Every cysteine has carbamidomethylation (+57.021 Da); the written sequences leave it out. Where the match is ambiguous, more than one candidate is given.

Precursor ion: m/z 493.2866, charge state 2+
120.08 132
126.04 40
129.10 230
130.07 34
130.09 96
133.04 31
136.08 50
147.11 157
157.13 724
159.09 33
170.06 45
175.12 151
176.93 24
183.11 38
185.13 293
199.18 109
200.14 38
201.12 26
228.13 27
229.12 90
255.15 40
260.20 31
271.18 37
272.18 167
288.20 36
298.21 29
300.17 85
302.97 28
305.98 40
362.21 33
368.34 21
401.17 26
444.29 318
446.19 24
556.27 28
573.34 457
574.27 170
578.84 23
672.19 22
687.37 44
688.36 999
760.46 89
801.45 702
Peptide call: ALIDEGVLR
Confidence: high
Modifications: none
Molecular formula: C43H76N12O14
Matched intensity: 67%
Bonds covered: 6 of 8
Protein match: Peptidase, M20D family (CD630_32210, Q17ZW3)
Protein positions: 129-137
Taxon: Clostridioides difficile
Neutral mass: 984.559 Da
Annotated peaks:
a2 157.13
y1 175.12
b2 185.13
internal ID-CO 201.12
internal ID 229.12
y2-NH3 271.18
y2 288.20
b3 298.21
internal DEGV 401.17
y4 444.29
y5 573.34
y6 688.36
y7 801.45

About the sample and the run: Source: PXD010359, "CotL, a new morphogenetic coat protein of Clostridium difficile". The sample was prepared from Clostridioides difficile 630. The sample: strain: 630; material: spores; extract: total spore proteins, urea 8 M. Cleaved with trypsin. Fragmentation: HCD; instrument: Q Exactive HF.